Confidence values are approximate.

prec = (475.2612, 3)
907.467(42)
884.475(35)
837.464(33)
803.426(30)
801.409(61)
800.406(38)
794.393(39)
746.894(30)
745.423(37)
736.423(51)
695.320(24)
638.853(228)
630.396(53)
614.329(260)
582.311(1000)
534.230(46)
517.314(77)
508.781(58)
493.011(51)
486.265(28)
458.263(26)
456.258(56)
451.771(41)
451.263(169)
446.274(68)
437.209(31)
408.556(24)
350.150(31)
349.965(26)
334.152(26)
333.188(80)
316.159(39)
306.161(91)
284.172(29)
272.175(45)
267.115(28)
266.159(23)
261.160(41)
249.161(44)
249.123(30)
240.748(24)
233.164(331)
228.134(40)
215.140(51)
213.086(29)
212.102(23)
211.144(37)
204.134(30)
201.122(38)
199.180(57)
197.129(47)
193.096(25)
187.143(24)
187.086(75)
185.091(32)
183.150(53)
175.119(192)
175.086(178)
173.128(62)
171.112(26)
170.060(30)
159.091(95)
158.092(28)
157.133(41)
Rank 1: FIFDRDIAISAR 99%
Chemical formula: C65H102N18O18
Mass error: -0.1 ppm
Backbone bonds with an ion: 10 of 11
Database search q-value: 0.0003
Observed mass: 1422.762 Da
Annotated peaks:
* 158.092 = y1-NH3
* 173.128 = internal IS-CO
* 175.119 = y1
* 201.122 = internal IS
* 233.164 = a2
* 261.160 = b2
* 316.159 = y3-NH3
* 333.188 = y3
* 446.274 = y4
* 451.263 = y8^2+
* 456.258 = internal RDIA
* 508.781 = y9^2+
* 517.314 = y5
* 534.230 = internal FDRD
* 582.311 = y10^2+
* 630.396 = y6
* 638.853 = y11^2+
* 745.423 = y7
* 794.393 = b6
* 907.467 = b7

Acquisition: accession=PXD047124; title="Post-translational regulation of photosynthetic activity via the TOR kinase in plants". Sample species: Nicotiana benthamiana. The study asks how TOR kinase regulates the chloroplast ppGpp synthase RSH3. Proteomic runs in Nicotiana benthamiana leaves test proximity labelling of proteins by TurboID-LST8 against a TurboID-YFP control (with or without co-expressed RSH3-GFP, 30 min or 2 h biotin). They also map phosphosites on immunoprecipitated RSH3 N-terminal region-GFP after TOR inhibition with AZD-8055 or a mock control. Conditions of this sample: material: leaf; treatment: biotin labelling; time: 30 min; extract: streptavidin enrichment of biotinylated proteins. Digestion protease: trypsin. Spectra were acquired by HCD fragmentation; the instrument was Q Exactive.